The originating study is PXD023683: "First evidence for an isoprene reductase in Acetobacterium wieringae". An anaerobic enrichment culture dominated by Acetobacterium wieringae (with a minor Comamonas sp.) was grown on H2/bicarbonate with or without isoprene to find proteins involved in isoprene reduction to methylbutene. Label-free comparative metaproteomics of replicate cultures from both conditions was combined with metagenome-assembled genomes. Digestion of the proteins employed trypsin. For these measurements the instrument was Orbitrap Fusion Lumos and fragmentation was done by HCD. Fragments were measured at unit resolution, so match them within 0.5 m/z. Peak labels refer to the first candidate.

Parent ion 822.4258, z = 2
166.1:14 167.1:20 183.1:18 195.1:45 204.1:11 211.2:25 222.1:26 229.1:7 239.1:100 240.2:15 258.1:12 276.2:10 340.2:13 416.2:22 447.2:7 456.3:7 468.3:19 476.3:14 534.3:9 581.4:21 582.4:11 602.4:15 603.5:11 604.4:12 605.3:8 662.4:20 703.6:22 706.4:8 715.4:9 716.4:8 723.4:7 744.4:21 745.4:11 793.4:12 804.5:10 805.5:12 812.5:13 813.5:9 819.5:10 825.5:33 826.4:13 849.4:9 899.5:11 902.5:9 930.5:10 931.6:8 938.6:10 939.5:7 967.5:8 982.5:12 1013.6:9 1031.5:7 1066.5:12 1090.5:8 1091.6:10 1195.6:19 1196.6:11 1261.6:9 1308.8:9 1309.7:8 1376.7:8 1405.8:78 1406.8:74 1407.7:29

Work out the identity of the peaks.
y2 276.2, y4 476.3, y5 662.4, y6 825.5, y7 938.6, y8 1066.5, y9 1195.6, y10 1308.8, y11 1405.8, y11^2+ 703.6, b2 239.1, b6 706.4, b7 819.5, b8 982.5, y2-H2O 258.1, a2 211.2, y6 isotope 826.4, y7 isotope 939.5, y9 isotope 1196.6, y10 isotope 1309.7, y11 isotope 1406.8

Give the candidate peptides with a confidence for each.
THPLEQIYWTVEK, probability 0.99

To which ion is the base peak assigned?
It is b2 at m/z 239.1: the first 2 residues (TH), charge 1+.

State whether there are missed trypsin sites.
Zero.